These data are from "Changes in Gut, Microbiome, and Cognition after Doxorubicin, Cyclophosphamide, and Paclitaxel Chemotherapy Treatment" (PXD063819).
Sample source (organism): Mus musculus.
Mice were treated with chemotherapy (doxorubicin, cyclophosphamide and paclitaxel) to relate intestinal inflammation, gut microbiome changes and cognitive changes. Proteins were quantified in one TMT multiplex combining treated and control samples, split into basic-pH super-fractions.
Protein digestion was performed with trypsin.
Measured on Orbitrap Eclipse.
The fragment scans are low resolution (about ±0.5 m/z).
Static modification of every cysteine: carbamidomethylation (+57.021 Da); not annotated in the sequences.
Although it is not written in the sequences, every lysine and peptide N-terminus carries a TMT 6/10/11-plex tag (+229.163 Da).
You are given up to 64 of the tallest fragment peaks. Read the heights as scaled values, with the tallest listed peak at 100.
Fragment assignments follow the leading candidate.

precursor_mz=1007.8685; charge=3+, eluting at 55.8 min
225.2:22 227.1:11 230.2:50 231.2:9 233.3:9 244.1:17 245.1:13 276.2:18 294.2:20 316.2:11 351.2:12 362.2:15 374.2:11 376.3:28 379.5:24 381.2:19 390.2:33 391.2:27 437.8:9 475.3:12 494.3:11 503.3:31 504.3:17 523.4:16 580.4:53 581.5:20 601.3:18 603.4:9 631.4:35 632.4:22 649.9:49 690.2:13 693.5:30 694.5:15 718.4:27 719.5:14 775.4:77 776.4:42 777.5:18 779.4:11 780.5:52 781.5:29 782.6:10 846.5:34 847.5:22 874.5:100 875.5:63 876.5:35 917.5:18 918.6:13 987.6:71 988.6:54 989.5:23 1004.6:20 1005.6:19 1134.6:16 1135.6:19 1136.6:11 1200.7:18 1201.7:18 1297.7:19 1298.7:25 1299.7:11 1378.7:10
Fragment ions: 376.3 = y1, 523.4 = y2, 580.4 = y3, 693.5 = y4, 780.5 = y5, 917.5 = y6, 1004.6 = y7, 1200.7 = y9, 1297.7 = y10, 649.9 = y10(2+), 390.2 = b1, 503.3 = b2, 631.4 = b3, 718.4 = b4, 775.4 = b5, 874.5 = b6, 987.6 = b7, 1134.6 = b8, 362.2 = a1, 475.3 = a2, 603.4 = a3, 846.5 = a6, 581.5 = y3 M+1, 694.5 = y4 M+1, 719.5 = b4 M+1, 776.4 = b5 M+1, 781.5 = y5 M+1, 875.5 = b6 M+1, 918.6 = y6 M+1, 988.6 = b7 M+1
Peptide: CLQSGVLFQDEAFPPVSHSLGFK [99%]
Calculated mass: 3020.5836 Da | Error: +0.0 ppm | Explained intensity: 63% | Protein match: Calpain-1 catalytic subunit (Capn1, O35350) | Observed mass: 3020.584 Da